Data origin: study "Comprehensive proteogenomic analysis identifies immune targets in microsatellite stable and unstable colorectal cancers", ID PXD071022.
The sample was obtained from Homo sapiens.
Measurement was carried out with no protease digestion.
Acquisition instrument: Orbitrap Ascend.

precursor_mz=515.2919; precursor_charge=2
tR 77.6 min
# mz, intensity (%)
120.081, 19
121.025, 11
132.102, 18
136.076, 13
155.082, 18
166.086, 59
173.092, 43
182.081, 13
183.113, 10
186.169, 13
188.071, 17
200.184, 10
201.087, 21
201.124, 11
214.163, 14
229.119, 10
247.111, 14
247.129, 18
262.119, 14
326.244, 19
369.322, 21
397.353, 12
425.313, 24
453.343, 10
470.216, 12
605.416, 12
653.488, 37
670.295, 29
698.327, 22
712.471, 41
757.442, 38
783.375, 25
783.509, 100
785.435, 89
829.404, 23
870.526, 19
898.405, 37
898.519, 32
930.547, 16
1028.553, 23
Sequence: AEVKQVLGW (prob. 0.85)
Chemical formula: C48H76N12O13
Theoretical neutral mass: 1028.5655 Da
Precursor mass error: +3.7 ppm
Explained intensity: 8%
Bonds covered: 2 of 8
Order taken from the database: A1-E2, V3-L7, G8-W9
Peak labels: 173.092 [a2+] | 201.087 [b2+] | 262.119 [y2+]
Looks chimeric with: VM(+15.99)APRTLLL/2 at m/z 515.31, with 132.102 [y1+] | 247.111 [b2+] | 712.471 [y6+] | 783.509 [y7+] | 785.435 [b7+] | 898.519 [b8+] | 930.547 [y8+]